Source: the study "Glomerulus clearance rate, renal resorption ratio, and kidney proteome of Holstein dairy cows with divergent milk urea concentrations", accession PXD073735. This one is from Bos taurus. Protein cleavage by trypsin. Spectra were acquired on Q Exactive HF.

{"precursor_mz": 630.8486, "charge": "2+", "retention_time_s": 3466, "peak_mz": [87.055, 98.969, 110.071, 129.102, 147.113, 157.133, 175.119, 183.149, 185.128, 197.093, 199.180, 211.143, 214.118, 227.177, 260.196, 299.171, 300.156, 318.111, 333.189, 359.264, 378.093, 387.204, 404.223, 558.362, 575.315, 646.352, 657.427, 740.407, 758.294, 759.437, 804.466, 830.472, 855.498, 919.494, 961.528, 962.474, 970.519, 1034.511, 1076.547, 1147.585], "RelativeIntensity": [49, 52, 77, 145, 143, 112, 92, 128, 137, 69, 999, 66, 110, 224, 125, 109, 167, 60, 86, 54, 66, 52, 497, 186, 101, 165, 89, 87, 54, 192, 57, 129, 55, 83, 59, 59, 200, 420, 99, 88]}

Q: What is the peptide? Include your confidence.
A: LIDDM[+15.9949]VAQVLK
Conf.: 99%

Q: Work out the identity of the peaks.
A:
129.10 → y1-H2O
147.11 → y1
199.18 → a2
227.18 → b2
260.20 → y2
299.17 → int(VAQ)
359.26 → y3
378.09 → int(DDM[+15.9949])
558.36 → y5
657.43 → y6
804.47 → y7
855.50 → y8-CH4SO
919.49 → y8
970.52 → y9-CH4SO
1034.51 → y9
1147.59 → y10
Likely also present: LADMALALESAR (2+, m/z 630.83): y1 175.12, b2 185.13, b3 300.16, y3 333.19, y5 575.32, y6 646.35, y7 759.44, y8 830.47